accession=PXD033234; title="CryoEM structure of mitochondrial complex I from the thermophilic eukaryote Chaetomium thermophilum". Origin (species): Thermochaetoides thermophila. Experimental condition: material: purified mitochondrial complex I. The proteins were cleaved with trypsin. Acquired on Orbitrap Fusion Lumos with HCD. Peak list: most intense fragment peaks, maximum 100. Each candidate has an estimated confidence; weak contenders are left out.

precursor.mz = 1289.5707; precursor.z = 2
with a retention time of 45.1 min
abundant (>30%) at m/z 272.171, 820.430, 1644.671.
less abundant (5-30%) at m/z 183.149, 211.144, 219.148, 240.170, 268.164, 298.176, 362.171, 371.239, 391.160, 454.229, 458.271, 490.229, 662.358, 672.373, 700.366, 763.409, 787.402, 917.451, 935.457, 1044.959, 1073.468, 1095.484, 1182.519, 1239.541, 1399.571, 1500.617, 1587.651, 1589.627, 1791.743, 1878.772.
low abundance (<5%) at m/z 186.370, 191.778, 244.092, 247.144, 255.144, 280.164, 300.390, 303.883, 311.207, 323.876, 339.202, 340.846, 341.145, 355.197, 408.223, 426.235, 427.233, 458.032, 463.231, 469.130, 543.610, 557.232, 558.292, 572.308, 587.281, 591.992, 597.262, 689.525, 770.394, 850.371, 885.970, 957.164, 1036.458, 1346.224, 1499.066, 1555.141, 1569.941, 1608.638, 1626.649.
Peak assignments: {"183.15": "internal PI-CO", "211.14": "internal PI", "219.15": "a2", "244.09": "internal DAG", "247.14": "b2", "255.14": "y2-NH3", "268.16": "internal GPI", "272.17": "y2", "280.16": "internal PIS-H2O", "298.18": "internal PIS", "339.20": "internal AGPI", "341.15": "internal DAGP", "355.20": "internal GPIS", "362.17": "b3", "371.24": "y3", "458.27": "y4", "490.23": "b5", "587.28": "b6", "662.36": "y6", "672.37": "a7", "700.37": "b7", "763.41": "y7", "787.40": "b8", "820.43": "y8", "917.45": "y9-H2O", "935.46": "y9", "1044.96": "y20++", "1073.47": "y21++", "1095.48": "y10", "1182.52": "y11", "1239.54": "y12", "1399.57": "y13", "1500.62": "y14", "1587.65": "y15", "1626.65": "y16-H2O", "1644.67": "y16", "1791.74": "y17", "1878.77": "y18"}
Proposed peptide: FVDAGPISFGSTC[Carbamidomethyl]GSC[Carbamidomethyl]N[Deamidated]GTGFSVPR - secure
PTMs: carbamidomethylation on C13, carbamidomethylation on C16 and deamidation on N17; Elemental formula: C110H164N30O38S2; Calculated mass: 2577.1264 Da; Protein's organism: Chaetomium thermophilum; Precursor neutral mass: 2577.127 Da; Order not shown by the fragments: F1-V2, G20-F21, P24-R25